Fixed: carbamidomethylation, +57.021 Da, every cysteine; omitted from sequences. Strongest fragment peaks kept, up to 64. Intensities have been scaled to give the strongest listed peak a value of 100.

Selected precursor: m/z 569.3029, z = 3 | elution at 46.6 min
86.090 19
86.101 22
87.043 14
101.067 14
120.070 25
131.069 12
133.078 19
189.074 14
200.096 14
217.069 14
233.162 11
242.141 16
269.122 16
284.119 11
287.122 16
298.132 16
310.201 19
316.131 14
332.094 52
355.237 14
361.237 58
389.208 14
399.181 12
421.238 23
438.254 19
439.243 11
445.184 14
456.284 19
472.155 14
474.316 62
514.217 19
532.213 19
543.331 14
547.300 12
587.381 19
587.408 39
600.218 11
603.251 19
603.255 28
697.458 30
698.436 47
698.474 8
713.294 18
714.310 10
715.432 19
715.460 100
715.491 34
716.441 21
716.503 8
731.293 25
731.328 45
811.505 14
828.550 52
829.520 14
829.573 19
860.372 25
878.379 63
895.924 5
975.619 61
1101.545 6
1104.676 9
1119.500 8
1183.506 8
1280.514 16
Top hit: TDDLSAQFLQIITLK
Confidence: fairly high
Formula: C77H128N18O25; Error: -25.1 ppm; Backbone bonds with an ion: 9 of 14; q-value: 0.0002; From protein: Transcription-repair-coupling factor (mfd, A0AAE7P6G1); Residues: 928-942; Taxon: Helicobacter pylori; Neutral mass: 1704.887 Da
Peak assignments: 361.237 (y_3); 445.184 (b_4); 474.316 (y_4); 514.217 (b_5-H2O); 532.213 (b_5); 543.331 (y_9-H2O(2+)); 587.408 (y_5); 603.255 (b_6); 697.458 (y_6-H2O); 698.436 (y_6-NH3); 713.294 (b_7-H2O); 715.460 (y_6); 731.328 (b_7); 811.505 (y_7-NH3); 828.550 (y_7); 860.372 (b_8-H2O); 878.379 (b_8); 975.619 (y_8); 1119.500 (b_10)

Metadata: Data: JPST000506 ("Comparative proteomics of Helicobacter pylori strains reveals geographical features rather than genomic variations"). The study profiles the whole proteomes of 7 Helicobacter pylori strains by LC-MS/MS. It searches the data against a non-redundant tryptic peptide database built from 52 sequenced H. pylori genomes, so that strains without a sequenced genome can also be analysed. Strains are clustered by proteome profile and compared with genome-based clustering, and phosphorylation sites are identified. Recorded for this sample: organism: Helicobacter pylori. Proteolytic enzyme: trypsin.